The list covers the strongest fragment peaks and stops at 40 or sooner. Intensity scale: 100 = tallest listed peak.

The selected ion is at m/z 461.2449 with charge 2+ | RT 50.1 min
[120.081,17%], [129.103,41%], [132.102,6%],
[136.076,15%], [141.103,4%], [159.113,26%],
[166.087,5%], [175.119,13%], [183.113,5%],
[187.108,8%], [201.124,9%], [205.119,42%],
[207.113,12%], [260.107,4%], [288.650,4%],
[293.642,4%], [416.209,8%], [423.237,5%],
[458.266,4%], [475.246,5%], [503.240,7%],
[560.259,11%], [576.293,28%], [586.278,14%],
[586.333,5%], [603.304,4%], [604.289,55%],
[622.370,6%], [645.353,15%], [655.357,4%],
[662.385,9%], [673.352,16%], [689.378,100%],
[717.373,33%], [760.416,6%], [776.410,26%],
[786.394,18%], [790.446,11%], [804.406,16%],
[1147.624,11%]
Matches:
1. MQRSTLSV 99%
Modified residues: none
Calculated monoisotopic mass: 920.4750 Da
Explained intensity: 64%
Bond coverage: 7 of 7
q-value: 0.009
Source protein: Phosphatidylinositol 3,4,5-trisphosphate-dependent Rac exchanger 1 protein (PREX1, Q8TCU6)
Species: Homo sapiens
Precursor neutral mass: 920.475 Da
Residues whose order the peaks leave open: none
Marked peaks:
689.378 → a6
604.289 → b5
205.119 → y2
717.373 → b6
576.293 → a5
776.410 → a7
786.394 → b7-H2O
804.406 → b7
645.353 → y6-NH3
586.278 → b5-H2O
790.446 → y7
662.385 → y6
416.209 → b3
187.108 → y2-H2O
503.240 → b4
475.246 → a4
293.642 → b5-H2O²⁺
260.107 → b2

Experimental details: Origin (species): Homo sapiens. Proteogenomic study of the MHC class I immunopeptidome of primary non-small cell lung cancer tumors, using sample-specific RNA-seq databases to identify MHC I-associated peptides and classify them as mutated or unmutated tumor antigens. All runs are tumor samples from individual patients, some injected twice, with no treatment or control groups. Sample conditions: material: lung tumor tissue; clinical group: non-small cell lung carcinoma; extract: MHC class I immunoprecipitation (W6/32), eluted peptides. Protease treatment was omitted before the peptides were measured. The instrument was orbitrap.